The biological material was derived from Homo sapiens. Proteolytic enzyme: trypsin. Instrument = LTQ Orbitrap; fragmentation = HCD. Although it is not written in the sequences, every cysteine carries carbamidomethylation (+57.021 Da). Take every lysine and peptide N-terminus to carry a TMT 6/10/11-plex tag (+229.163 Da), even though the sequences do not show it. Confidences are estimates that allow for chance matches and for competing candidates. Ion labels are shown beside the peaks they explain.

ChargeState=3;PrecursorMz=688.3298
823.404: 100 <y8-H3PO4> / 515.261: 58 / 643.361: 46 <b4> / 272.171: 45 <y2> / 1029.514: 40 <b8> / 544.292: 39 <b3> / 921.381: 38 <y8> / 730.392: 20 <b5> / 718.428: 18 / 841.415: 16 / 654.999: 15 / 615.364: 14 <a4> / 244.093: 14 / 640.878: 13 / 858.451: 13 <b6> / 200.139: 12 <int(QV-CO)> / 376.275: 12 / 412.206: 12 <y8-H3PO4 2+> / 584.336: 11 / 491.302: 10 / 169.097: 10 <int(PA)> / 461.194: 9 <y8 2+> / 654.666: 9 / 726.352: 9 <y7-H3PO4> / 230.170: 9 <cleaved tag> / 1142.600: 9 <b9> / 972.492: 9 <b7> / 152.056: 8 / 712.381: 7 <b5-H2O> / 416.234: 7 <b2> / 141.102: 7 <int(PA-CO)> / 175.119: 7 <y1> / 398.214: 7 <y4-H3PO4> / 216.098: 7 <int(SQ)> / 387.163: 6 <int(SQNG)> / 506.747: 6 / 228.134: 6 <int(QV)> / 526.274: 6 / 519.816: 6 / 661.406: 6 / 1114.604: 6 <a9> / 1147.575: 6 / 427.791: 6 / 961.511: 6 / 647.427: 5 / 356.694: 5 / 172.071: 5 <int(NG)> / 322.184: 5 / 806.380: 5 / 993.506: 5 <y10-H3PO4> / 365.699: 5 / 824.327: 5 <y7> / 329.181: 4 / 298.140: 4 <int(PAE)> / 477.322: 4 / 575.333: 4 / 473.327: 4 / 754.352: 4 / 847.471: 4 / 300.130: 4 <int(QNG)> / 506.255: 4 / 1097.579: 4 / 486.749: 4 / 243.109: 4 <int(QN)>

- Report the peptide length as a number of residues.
  The peptide has 17 residues.

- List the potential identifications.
  GEQVSQNGLPAEQGS(+79.97)PR
Posterior probability: 99%

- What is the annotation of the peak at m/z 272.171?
  The peak at m/z 272.171 is the ion y2, which here means the last 2 residues (PR), charge 1+.

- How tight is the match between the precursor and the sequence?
  The theoretical m/z is 688.3301, which gives an error of -0.4 ppm.